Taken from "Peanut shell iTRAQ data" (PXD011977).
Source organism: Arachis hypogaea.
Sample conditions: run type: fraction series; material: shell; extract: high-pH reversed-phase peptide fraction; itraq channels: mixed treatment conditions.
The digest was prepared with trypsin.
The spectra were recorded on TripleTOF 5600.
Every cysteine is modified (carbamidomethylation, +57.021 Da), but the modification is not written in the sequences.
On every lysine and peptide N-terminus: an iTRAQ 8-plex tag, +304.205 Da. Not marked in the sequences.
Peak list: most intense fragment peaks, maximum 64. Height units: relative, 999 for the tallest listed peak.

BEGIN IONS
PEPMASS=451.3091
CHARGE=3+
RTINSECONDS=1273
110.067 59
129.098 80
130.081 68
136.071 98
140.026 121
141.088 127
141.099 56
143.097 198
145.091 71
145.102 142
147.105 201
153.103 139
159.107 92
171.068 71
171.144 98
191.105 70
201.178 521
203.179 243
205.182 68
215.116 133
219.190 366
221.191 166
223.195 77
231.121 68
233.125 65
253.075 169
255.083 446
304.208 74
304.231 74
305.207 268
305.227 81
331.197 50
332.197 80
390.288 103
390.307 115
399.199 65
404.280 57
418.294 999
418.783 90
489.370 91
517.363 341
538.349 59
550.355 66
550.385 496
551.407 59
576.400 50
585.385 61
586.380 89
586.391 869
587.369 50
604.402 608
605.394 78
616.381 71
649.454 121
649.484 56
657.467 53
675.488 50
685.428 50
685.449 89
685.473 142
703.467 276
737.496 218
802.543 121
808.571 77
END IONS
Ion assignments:
| m/z | ion |
|---|---|
| 390.307 | a(1) |
| 418.294 | b(1) |
| 489.370 | a(2) |
| 517.363 | b(2) |
| 550.385 | y(2) |
| 576.400 | a(3) |
| 586.391 | b(3)-H2O |
| 604.402 | b(3) |
| 649.454 | y(3) |
| 685.449 | b(4)-H2O |
| 703.467 | b(4) |
| 802.543 | b(5) |
Peptide candidates:
* LVSVVVK - 0.90
Modified residues: only the fixed ones
Calculated monoisotopic mass: 1350.9060 Da
Bonds covered: 5 of 6
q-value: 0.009
Precursor neutral mass: 1350.905 Da